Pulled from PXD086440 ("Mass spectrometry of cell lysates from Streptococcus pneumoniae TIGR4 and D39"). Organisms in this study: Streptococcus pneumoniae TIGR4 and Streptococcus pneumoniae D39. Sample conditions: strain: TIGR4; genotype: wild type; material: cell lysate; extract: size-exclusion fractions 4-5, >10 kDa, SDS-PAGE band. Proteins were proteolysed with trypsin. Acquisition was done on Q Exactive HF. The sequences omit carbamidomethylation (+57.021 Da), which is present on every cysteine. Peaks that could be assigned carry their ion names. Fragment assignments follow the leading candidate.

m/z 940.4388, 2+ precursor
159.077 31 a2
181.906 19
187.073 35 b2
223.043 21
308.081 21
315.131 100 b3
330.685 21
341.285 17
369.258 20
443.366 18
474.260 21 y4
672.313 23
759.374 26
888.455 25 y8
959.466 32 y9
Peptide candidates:
1. DAQIQDSYAEGDINNVK [probable, 90%]
Modifications: none | Calculated monoisotopic mass: 1878.8595 Da | Share of listed intensity explained: 57% | Backbone bonds with an ion: 5 of 16 | Stretches of unproven order: D1-A2, I4-Y8, E10-I13, N14-K17